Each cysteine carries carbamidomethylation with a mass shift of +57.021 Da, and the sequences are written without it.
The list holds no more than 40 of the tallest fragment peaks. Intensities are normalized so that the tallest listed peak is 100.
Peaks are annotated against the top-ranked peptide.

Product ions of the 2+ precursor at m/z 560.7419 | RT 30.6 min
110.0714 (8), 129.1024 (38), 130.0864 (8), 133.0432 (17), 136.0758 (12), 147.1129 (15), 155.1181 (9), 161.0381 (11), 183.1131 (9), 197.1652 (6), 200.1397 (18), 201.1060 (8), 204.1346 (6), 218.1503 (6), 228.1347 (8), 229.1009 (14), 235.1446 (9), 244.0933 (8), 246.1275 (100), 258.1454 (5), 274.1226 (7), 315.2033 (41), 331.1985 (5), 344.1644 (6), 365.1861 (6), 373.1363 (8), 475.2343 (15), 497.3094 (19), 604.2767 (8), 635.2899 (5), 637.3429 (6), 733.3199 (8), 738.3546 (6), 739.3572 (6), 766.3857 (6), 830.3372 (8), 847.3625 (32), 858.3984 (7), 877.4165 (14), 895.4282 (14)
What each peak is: 147.11: y1 +K, 218.15: y2 +A, 315.20: y3 +P, 475.23: y4 +C, 604.28: y5 +E, 733.32: y6 +E, 847.36: y7 +N, 274.12: b2 +CI, 129.10: y1-H2O, 130.09: y1-NH3, 200.14: y2-H2O, 830.34: y7-NH3, 133.04: a1, 246.13: a2, 228.13: int. IN, 244.09: int. NE, 373.14: int. NEE
Possible identities:
- CINEECPAK (0.99)
PTMs: only the fixed ones; Molecular formula: C44H73N13O17S2; Theoretical neutral mass: 1119.4689 Da; Share of listed intensity explained: 64%; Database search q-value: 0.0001; Species: Fusobacterium nucleatum; Neutral mass: 1119.469 Da; Order taken from the database: C1-I2

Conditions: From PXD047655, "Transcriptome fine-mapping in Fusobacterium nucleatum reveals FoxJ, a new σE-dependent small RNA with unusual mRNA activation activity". The specimen is from Fusobacterium nucleatum subsp. nucleatum ATCC 23726. Sample conditions: strain: ATCC 23726; material: cells; genome: NZ_CP028109.1. Enzyme: trypsin. Spectra were acquired by HCD fragmentation; the instrument was Orbitrap Fusion.